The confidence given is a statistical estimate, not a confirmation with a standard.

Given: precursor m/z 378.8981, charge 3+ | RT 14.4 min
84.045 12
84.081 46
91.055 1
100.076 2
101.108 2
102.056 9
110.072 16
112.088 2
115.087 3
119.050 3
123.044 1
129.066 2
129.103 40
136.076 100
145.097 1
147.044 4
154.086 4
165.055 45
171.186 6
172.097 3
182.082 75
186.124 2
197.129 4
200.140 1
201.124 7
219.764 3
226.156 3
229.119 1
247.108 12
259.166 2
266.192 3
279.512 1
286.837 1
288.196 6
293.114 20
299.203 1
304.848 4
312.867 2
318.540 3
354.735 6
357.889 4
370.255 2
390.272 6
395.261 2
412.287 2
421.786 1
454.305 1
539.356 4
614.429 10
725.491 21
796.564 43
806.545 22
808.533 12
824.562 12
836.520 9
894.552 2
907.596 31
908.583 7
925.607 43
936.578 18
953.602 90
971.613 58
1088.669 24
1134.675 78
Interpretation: RVRKGKVEY
Match confidence: 0.99
Other candidates: -
PTMs: none | Chemical formula: C50H87N17O13 | Theoretical neutral mass: 1133.6669 Da | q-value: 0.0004 | Protein match: Chromobox protein homolog 7 (CBX7, O95931) | Protein positions: 20-28
Fragment matches: 136.08 immonium Y; 953.60 b8; 1134.68 prec; 182.08 y1; 84.08 immonium K-17; 796.56 a7; 925.61 a8; 806.55 b7-18; 725.49 b6; 293.11 y2-18; 936.58 b8-17; 824.56 b7; 84.05 immonium E-18; 102.06 immonium E; 354.74 b6-17(2+); 112.09 immonium R-17; 101.11 immonium K; 299.20 b5(2+)

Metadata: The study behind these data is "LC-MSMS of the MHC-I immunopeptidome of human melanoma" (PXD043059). The sample derives from Homo sapiens. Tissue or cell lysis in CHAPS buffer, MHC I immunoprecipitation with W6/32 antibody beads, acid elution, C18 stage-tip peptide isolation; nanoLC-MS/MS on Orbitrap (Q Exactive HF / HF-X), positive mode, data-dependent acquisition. The sample: extract: MHC class I immunoprecipitated peptides. Was there a digestion step? No, the peptides were measured without protease treatment.